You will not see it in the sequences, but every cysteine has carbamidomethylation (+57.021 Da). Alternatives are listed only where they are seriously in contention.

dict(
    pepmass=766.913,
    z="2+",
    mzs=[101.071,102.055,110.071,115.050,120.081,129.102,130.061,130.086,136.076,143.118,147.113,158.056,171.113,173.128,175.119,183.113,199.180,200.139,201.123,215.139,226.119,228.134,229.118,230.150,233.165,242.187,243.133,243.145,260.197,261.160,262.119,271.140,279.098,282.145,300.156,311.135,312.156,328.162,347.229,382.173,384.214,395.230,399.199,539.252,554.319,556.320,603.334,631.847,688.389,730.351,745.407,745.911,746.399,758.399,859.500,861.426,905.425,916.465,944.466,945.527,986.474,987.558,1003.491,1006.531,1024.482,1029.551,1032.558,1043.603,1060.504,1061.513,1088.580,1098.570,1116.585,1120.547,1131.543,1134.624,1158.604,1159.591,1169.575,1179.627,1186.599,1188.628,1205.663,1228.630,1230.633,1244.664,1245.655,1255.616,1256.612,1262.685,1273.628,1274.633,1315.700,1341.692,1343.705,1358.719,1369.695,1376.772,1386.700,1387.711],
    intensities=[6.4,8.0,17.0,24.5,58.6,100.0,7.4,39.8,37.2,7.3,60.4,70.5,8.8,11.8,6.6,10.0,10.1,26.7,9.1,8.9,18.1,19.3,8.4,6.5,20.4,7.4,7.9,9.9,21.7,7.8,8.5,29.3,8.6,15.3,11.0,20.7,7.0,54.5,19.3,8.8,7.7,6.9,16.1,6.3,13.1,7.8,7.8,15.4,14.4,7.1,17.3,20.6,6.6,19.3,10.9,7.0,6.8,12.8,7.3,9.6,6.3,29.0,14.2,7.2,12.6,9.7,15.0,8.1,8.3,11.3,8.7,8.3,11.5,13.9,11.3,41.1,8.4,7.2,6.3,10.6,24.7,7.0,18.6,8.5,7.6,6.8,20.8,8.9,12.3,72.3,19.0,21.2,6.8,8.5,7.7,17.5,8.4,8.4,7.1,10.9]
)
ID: (ac)-N(deam)LGAFQNRLESIK - 90%
Modifications: acetylation on the N-terminus and deamidation on N1
Molecular formula: C67H109N19O22
Calculated monoisotopic mass: 1531.7995 Da
Intensity explained: 48%
Measured neutral mass: 1531.811 Da
Explained peaks:
| m/z | ion |
|---|---|
| 101.07 | Imm-Q |
| 102.06 | Imm-E |
| 120.08 | Imm-F |
| 129.10 | y1-H2O |
| 130.09 | y1-NH3 |
| 143.12 | internal LG-CO |
| 147.11 | y1 |
| 171.11 | internal LG |
| 173.13 | internal SI-CO |
| 183.11 | internal SI-H2O |
| 201.12 | internal SI |
| 242.19 | y2-H2O |
| 243.13 | a2 |
| 260.20 | y2 |
| 300.16 | a3 |
| 347.23 | y3 |
| 603.33 | y10++ |
| 631.85 | y11++ |
| 688.39 | y12++ |
| 758.40 | precursor-NH3++ |
| 859.50 | y7 |
| 916.47 | a8 |
| 944.47 | b8 |
| 987.56 | y8 |
| 1134.62 | y9 |
| 1188.63 | y10-NH3 |
| 1205.66 | y10 |
| 1244.66 | y11-H2O |
| 1245.66 | y11-NH3 |
| 1255.62 | b11-H2O |
| 1256.61 | b11-H2O iso1 |
| 1262.69 | y11 |
| 1273.63 | b11 |
| 1274.63 | b11 iso1 |
| 1358.72 | a12 |
| 1386.70 | b12 |
| 1387.71 | b12 iso1 |

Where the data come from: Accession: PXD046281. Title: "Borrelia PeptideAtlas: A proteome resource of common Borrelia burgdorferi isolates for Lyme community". Taxon: Borreliella burgdorferi. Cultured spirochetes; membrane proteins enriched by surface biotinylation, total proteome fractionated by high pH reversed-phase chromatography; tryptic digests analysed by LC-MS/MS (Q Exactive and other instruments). The sample: run type: fraction series; strain: B31-5A4; extract: total proteome, high pH reversed-phase fractionation; fraction: fraction 8.